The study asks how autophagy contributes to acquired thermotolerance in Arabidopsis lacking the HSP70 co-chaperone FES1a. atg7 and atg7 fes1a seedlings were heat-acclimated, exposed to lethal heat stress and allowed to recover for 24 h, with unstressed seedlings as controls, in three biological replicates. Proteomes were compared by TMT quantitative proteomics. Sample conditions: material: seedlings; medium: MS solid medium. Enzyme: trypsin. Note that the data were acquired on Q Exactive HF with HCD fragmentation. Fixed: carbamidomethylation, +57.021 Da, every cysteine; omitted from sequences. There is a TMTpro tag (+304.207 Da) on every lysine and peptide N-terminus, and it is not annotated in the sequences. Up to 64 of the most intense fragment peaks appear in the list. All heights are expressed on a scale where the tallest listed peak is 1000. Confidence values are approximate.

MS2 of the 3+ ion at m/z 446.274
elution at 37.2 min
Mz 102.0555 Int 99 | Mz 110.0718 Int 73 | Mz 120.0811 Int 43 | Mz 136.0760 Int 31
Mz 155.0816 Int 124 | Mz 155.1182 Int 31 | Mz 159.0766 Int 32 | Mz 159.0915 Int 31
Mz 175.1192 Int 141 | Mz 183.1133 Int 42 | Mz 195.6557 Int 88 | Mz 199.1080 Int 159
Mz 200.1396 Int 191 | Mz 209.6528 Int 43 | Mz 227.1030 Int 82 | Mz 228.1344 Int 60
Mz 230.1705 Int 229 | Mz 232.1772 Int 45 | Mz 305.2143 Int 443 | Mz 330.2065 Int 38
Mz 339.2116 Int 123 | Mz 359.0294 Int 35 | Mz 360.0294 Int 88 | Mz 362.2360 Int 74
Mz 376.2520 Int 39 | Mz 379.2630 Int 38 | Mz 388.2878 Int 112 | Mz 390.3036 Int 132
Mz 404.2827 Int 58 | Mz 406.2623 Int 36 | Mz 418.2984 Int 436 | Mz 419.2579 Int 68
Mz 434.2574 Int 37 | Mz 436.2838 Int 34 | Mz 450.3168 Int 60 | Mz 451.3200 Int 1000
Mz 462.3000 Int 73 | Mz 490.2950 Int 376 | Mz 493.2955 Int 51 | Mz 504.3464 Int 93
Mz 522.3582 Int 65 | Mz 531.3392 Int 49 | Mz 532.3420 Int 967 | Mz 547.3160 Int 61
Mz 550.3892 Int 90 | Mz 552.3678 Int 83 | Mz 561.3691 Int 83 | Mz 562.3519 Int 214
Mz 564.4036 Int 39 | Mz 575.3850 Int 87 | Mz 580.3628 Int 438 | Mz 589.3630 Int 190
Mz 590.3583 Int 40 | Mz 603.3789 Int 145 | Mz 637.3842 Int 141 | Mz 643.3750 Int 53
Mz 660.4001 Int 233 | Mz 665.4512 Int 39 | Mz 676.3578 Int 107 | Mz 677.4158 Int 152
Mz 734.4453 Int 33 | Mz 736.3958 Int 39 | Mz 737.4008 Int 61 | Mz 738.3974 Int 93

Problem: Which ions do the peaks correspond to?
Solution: 451.3200 [y(1)], 580.3628 [y(2)], 677.4158 [y(3)], 339.2116 [y(3)^2+], 418.2984 [b(1)], 532.3420 [b(2)], 603.3789 [b(3)], 660.4001 [b(4)], 562.3519 [y(2)-18], 330.2065 [y(3)-18^2+], 643.3750 [b(4)-17], 390.3036 [a(1)], 504.3464 [a(2)], 575.3850 [a(3)], 155.0816 [GP internal], 199.1080 [PE-28 internal], 227.1030 [PE internal], 102.0555 [E immonium], 305.2143 [intact tag]

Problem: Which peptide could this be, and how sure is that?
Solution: LNAGPEK - 0.99

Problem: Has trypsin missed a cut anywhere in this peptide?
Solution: No, none.

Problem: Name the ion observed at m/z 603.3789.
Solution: The peak at m/z 603.3789 is b(3): the first 3 residues (LNA), charge 1+.

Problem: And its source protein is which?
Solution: ATP synthase subunit gamma, mitochondrial (ATPC, Q96250), residues 134 to 140; it is shared, with other genes numbering 1.